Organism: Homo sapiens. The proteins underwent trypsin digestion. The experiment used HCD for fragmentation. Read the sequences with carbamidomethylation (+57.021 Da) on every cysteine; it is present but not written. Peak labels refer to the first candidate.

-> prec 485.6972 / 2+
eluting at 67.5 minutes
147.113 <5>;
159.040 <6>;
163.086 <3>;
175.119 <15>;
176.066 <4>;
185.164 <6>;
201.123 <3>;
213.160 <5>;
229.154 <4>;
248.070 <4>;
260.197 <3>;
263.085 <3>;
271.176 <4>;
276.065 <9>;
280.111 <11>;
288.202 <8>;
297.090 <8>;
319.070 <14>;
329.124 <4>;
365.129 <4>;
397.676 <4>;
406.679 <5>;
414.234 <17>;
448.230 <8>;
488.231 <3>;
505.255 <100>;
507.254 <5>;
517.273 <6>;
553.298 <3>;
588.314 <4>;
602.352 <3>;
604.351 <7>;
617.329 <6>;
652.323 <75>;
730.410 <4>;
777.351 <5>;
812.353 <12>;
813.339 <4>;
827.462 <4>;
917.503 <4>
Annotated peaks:
175.12: y1 +R
288.20: y2 +L
448.23: y3 +C
505.26: y4 +G
652.32: y5 +F
812.35: y6 +C
406.68: y6++
159.04: b1 +(carb)-D
319.07: b2 +C
271.18: y2-NH3
488.23: y4-NH3
365.13: int(CFG)
Likeliest peptide: (carb)-DCFGCLR
P(correct): 0.99
Theoretical neutral mass: 969.3797 Da | Precursor mass error: +0.2 ppm | Source protein: Barrier-to-autointegration factor (BANF1, O75531) | Species: Homo sapiens | Precursor neutral mass: 969.380 Da | Stretches of unproven order: none